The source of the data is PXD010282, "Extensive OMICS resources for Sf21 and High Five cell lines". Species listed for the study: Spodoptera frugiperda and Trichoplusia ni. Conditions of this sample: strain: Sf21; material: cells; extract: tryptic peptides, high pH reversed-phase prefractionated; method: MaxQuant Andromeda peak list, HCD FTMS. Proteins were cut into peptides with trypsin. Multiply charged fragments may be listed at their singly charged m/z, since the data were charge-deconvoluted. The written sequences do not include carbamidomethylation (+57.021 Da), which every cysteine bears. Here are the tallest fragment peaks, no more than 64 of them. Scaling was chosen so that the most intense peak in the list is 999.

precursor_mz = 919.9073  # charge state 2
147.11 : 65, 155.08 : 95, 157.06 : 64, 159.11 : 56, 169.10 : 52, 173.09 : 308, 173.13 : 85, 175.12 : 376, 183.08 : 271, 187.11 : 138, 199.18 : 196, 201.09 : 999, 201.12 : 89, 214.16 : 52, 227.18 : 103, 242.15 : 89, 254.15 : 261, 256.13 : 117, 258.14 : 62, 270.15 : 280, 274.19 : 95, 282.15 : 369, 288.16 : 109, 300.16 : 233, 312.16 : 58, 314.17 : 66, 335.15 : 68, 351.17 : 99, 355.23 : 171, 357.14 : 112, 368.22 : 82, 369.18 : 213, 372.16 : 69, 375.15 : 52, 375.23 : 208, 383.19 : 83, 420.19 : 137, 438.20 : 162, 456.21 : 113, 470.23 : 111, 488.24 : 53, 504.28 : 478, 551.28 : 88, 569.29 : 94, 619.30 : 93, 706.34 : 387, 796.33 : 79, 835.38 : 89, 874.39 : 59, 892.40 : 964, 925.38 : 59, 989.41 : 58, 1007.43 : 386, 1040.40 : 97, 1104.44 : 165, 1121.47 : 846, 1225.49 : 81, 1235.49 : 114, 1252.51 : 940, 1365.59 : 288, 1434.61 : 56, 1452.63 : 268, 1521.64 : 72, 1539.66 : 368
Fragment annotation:
y1+ +R	175.12
y2+ +V	274.19
y3+ +T	375.23
y4+ +E	504.28
y5+ +D	619.30
y6+ +S	706.34
y7+ +E	835.38
y8+ +G	892.40
y9+ +D	1007.43
y10+ +N	1121.47
y11+ +M	1252.51
y12+ +L	1365.59
y13+ +S	1452.63
y14+ +S	1539.66
b2+ +EA	201.09
b3+ +V	300.16
y8-H2O+	874.39
y9-H2O+	989.41
y10-NH3+	1104.44
y11-NH3+	1235.49
y13-H2O+	1434.61
y14-H2O+	1521.64
b2-H2O+	183.08
b3-H2O+	282.15
b4-H2O+	369.18
b5-H2O+	456.21
b6-H2O+	569.29
a2+	173.09
internal VS-CO	159.11
internal VS-H2O	169.10
internal SL-CO	173.13
internal VS	187.11
internal SL	201.12
internal AVS	258.14
internal SSL-H2O	270.15
internal SSL	288.16
Top candidate: EAVSSLMNDGESDETVR
Chance of being right: 0.99
Mods: none | Molecular formula: C72H119N21O33S | Species: Spodoptera frugiperda | Precursor neutral mass: 1837.800 Da | Order not shown by the fragments: E1-A2